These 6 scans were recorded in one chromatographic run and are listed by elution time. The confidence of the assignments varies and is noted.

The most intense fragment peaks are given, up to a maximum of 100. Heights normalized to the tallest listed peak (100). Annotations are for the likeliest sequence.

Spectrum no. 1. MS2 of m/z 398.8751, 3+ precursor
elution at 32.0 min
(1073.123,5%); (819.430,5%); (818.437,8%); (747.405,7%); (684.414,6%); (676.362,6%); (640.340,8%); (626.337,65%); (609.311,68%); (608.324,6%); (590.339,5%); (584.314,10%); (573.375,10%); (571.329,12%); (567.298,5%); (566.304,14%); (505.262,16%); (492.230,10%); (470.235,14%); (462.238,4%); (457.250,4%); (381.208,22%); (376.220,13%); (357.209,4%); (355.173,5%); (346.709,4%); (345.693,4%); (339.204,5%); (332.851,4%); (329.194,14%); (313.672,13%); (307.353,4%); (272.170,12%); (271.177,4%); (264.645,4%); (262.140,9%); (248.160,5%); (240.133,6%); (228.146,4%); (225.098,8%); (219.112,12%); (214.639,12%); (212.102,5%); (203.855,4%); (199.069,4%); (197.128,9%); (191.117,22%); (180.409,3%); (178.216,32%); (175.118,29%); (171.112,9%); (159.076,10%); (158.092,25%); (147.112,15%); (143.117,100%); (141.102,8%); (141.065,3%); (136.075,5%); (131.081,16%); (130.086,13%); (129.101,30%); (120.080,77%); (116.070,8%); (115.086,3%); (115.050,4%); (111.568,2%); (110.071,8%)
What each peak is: 147.112 is y1 | 248.160 is y2 | 376.220 is y4 | 505.262 is y5 | 747.405 is y6 | 818.437 is y7 | 219.112 is b2 | 129.101 is y1-H2O | 130.086 is y1-NH3 | 116.070 is y2-NH3 2+ | 191.117 is a2 | 120.080 is imm F
Candidate: FASAAK[GG]EGATK
Match confidence: very high, 99%
Mods: a diglycine remnant of ubiquitin on K6; Matched intensity: 25%; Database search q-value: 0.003; Taxon: Homo sapiens; Precursor neutral mass: 1193.603 Da

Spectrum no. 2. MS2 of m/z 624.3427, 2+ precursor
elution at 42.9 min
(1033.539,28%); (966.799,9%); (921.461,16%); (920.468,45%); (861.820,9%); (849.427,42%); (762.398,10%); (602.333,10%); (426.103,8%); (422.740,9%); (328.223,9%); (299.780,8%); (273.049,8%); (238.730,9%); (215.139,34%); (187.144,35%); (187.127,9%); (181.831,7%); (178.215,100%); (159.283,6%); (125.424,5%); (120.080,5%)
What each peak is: 762.398 is y6 | 849.427 is y7 | 920.468 is y8 | 1033.539 is y9 | 215.139 is b2 | 328.223 is b3 | 187.144 is a2
Candidate: TLLASAC[Carbamidomethyl]K[GG]AAK
Match confidence: moderate, 75%
Could also be: TLLASAC[Carbamidomethyl]KAAK[GG] (very low, 10%)
Taxon: Homo sapiens; Precursor neutral mass: 1246.671 Da

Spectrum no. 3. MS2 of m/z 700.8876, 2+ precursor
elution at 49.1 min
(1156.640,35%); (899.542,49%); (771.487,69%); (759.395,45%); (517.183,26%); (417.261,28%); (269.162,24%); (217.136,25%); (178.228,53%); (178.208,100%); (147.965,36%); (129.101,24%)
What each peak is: 417.261 is y2 | 771.487 is y6 | 899.542 is y7 | 1156.640 is y9 | 217.136 is a2
Candidate: LMEQQGALLK[GG]R
Match confidence: high, 90%
Mods: a diglycine remnant of ubiquitin on K10; Matched intensity: 40%; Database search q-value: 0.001; Taxon: Homo sapiens; Precursor neutral mass: 1399.761 Da

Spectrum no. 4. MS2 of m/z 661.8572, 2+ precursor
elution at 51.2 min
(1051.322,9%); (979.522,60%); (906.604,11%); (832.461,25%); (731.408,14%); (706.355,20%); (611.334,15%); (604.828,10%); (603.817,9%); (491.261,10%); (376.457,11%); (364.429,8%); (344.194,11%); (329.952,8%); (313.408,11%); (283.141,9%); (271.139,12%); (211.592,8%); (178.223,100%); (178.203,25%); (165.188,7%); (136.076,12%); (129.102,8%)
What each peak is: 731.408 is y6 | 832.461 is y7 | 979.522 is y8 | 611.334 is y9 2+ | 344.194 is b2 | 491.261 is b3
Candidate: TK[GG]FTIENVTR
Match confidence: high, 90%
Mods: a diglycine remnant of ubiquitin on K2; Matched intensity: 33%; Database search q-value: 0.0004; Taxon: Homo sapiens; Precursor neutral mass: 1321.700 Da

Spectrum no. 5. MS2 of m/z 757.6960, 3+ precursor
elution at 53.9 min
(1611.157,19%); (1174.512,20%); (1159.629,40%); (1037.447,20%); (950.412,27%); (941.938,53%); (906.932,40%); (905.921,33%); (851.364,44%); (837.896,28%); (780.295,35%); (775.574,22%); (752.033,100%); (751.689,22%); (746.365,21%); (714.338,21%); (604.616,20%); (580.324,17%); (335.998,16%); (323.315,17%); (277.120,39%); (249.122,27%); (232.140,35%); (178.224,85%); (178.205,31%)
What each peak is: 232.140 is y2 | 950.412 is y8 | 1037.447 is y9 | 1174.512 is y10 | 905.921 is y15 2+ | 277.120 is b2 | 249.122 is a2 | 751.689 is precursor-H2O 3+
Candidate: EFLAHSAK[GG]VHSVAWSC[Carbamidomethyl]DGR
Match confidence: high, 90%
Mods: a diglycine remnant of ubiquitin on K8 and carbamidomethylation on C16; Matched intensity: 27%; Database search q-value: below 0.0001; Taxon: Homo sapiens; Precursor neutral mass: 2270.066 Da

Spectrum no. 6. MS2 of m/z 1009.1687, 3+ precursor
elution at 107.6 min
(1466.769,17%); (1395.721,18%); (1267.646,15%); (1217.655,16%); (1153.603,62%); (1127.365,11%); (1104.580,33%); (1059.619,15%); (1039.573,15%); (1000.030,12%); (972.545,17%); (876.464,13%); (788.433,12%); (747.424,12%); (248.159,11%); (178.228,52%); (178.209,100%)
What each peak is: 248.159 is y2 | 747.424 is y7 | 876.464 is y8 | 1104.580 is y10 | 1217.655 is y11 | 788.433 is b6 | 972.545 is b8
Candidate: FGLDK[GG]LLASEGSTMDEIDLESILGETK
Match confidence: high, 90%
Mods: a diglycine remnant of ubiquitin on K5; Matched intensity: 26%; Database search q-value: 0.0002; Taxon: Homo sapiens; Precursor neutral mass: 3024.484 Da

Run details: Biological source: Homo sapiens. enzyme=trypsin. How were the spectra acquired? On Orbitrap Fusion Lumos, using HCD.